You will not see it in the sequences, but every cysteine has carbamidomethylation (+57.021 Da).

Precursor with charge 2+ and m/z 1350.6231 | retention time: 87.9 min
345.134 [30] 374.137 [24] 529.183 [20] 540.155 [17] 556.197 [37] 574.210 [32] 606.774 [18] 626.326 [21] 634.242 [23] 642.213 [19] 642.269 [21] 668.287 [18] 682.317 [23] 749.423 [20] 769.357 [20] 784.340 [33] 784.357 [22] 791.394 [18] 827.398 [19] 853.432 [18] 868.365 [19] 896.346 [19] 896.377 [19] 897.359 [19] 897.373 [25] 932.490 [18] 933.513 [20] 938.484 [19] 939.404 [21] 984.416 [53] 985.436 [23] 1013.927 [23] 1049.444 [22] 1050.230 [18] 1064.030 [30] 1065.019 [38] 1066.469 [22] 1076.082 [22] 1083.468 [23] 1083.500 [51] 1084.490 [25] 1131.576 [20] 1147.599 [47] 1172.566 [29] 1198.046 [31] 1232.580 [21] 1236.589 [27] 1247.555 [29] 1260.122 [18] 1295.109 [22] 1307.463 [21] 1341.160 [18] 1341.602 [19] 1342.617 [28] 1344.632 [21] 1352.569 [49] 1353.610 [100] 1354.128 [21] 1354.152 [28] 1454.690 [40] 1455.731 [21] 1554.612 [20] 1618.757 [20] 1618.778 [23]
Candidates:
  NDETNPIEAVYCFPIEEQAAVYK - very likely
Modified residues: only the fixed ones; Calculated mass: 2699.2425 Da; Neutral mass: 2699.232 Da
Fragment matches: 1147.599 (y10+), 1454.690 (y12+ +CF), 1064.030 (y18++), 574.210 (b5+), 784.340 (b7+ +PI), 984.416 (b9+ +EA), 1083.500 (b10+ +V), 791.394 (y7-NH3+), 556.197 (b5-H2O+), 896.377 (b8-NH3+), 1066.469 (b10-NH3+), 1341.602 (p-H2O++)

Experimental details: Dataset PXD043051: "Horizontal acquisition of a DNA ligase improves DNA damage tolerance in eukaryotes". Origin (species): Adineta vaga. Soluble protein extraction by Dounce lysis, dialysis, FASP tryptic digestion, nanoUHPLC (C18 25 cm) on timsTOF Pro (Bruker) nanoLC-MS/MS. Proteolysis was carried out with trypsin. Spectra from timsTOF Pro.